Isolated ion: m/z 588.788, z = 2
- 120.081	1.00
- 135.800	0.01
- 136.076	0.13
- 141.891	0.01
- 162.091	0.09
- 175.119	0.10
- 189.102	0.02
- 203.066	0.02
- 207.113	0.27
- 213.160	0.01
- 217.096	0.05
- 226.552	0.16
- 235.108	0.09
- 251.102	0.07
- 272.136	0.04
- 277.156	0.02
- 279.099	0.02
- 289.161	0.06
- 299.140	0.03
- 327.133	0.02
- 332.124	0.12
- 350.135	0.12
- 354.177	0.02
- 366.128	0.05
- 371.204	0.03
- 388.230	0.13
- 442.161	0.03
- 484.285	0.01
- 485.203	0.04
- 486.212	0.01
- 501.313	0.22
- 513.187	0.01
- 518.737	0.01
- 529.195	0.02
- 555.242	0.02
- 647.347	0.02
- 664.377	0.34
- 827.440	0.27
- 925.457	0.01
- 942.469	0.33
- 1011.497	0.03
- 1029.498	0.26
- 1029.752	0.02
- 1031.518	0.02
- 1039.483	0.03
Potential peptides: {"FSDYYIVNR": "99%"}
Bond coverage: 8 of 8; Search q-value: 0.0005; Protein match: Ig-like domain-containing protein (SAMN02745226_01889, A0A1M7TDV6); Species: Fervidobacterium gondwanense; Precursor neutral mass: 1175.561 Da
Assignments:
175.119,y1
289.161,y2
388.230,y3
501.313,y4
664.377,y5
827.440,y6
942.469,y7
1029.498,y8
235.108,b2
350.135,b3
272.136,y2-17
371.204,y3-17
484.285,y4-17
647.347,y5-17
1011.497,y8-18
217.096,b2-18
332.124,b3-18
207.113,a2
203.066,int SD
213.160,int IV
251.102,int DY-28
277.156,int YI
279.099,int DY
299.140,int YY-28
327.133,int YY
366.128,int SDY
442.161,int DYY
529.195,int SDYY
555.242,int DYYI
120.081,imm(F)
136.076,imm(Y)

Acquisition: In terms of species, the sample is from Fervidobacterium gondwanense DSM 13020. Proteins extracted by bead-beating, short SDS-PAGE migration, single band excised, cysteine alkylation, trypsin digestion; peptides analysed on Orbitrap Exploris 480 in data-dependent mode; spectral counting quantification. Recorded for this sample: strain: DSM 13020; genome: CP126501. Protein cleavage by trypsin. Instrument: Orbitrap Exploris 480.